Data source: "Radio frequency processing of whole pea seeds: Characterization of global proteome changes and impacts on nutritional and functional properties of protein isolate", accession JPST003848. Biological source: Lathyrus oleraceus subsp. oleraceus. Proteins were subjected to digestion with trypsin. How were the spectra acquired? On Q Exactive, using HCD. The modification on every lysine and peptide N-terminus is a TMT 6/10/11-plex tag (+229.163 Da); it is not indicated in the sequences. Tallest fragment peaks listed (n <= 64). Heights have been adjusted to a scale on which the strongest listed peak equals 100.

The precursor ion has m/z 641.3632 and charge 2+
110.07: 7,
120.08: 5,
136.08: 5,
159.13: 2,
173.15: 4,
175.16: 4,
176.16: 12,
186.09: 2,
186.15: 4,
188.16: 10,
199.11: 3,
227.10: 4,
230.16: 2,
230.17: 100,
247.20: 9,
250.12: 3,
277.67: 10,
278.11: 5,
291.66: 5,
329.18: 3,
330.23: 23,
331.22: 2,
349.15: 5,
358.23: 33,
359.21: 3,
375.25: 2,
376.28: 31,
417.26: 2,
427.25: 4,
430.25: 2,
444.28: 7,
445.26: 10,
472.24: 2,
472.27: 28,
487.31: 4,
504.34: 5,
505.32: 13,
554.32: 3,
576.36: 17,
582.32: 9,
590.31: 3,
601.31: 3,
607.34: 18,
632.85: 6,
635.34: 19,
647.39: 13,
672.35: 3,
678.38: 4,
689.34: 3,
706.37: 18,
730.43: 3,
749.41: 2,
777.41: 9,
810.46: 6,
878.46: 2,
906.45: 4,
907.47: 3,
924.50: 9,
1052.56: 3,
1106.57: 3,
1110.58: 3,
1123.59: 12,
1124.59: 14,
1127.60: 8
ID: QNYAAEK, 99%
Chemical formula: C51[13C]8H94N12[15N]2O17; Mass error: -0.9 ppm; Intensity explained: 68%; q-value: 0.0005; Source protein: Late embryogenesis abundant protein ECP63-like domain-containing protein (KIW84_031478, A0A9D4XRX4); Position in protein: 251-257; Observed mass: 1280.712 Da; Order taken from the database: none
Interpreted peaks:
- 230.17: cleaved tag
- 358.23: b1
- 376.28: y1
- 472.27: b2
- 330.23: a1
- 635.34: b3
- 706.37: b4
- 607.34: a3
- 576.36: y3
- 505.32: y2
- 647.39: y4
- 777.41: b5
- 924.50: y6
- 444.28: a2
- 810.46: y5
- 632.85: p-NH3++
- 136.08: Y immonium
- 349.15: NYA internal
- 278.11: NY internal
- 906.45: b6
- 678.38: a4
- 487.31: y2-H2O
- 250.12: NY-CO internal
- 907.47: y6-NH3
- 689.34: b4-NH3
- 878.46: a6
- 749.41: a5